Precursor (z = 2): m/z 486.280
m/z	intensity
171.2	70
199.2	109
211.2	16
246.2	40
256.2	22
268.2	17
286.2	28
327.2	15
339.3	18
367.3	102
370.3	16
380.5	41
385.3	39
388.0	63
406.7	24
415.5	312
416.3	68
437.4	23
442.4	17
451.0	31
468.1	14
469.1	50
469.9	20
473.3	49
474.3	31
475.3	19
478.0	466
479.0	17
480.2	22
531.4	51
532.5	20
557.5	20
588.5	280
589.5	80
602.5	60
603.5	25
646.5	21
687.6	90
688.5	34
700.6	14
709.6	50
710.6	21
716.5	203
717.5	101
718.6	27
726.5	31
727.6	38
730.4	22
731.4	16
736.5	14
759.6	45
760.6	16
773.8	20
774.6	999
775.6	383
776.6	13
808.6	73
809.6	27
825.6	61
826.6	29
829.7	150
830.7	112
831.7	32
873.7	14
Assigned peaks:
y2 246.2
y4 473.3
y5 602.5
y6 716.5
y7 829.7
y7^2 415.5
y8^2 451.0
b3 256.2
b7 726.5
b8 825.6
b7-NH3 709.6
b8-NH3 808.6
y5 iso1 603.5
b7-NH3 iso1 710.6
y6 iso1 717.5
b8-NH3 iso1 809.6
b8 iso1 826.6
Peptide candidates:
* AALNENIVK: 99%
Mods: none
Elemental formula: C42H74N12O14
Calculated mass: 970.5447 Da
Bond coverage: 7 of 8
Order not shown by the fragments: N6-I7

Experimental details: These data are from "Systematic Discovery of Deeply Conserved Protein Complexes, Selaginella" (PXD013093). This one is from Selaginella moellendorffii. Sample conditions: run type: fraction series; material: green tissue; extract: native protein extract, size exclusion chromatography; fraction: SEC fraction 03. Protein cleavage by trypsin. The mass spectrometer used for acquisition was Orbitrap Fusion Lumos. Expect fragment mass errors of up to 0.5 m/z.